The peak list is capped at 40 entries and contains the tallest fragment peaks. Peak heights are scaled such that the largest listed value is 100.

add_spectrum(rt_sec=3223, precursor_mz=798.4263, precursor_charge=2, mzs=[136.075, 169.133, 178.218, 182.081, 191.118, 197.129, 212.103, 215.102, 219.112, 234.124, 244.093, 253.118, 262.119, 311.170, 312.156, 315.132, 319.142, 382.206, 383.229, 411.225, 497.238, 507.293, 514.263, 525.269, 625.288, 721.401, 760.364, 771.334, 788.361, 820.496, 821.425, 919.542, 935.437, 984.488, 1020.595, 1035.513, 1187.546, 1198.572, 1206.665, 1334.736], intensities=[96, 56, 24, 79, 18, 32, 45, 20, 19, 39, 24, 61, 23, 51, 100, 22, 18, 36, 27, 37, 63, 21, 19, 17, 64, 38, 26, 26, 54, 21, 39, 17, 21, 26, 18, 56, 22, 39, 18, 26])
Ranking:
  NFGADATVVQYLGLK	90%
Mods: none
Monoisotopic mass: 1594.8355 Da
Error: +1.6 ppm
Explained intensity: 17%
Bond coverage: 4 of 14
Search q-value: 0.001
From protein: Uncharacterized protein (I4F81_002965, A0ACC3BSH6)
Position in protein: 116-130
Explained peaks:
imm(Y)	136.075
a2	234.124
b2	262.119
b3	319.142
y7	820.496
y11	1206.665
y13	1334.736

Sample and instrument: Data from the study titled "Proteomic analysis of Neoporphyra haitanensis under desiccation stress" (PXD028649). Species of origin: Pyropia haitanensis. Recorded for this sample: material: thalli; treatment: desiccation to 5% relative water content. Enzyme used for proteolysis: trypsin. The mass spectrometer used was Orbitrap Fusion Lumos, with HCD as the fragmentation method.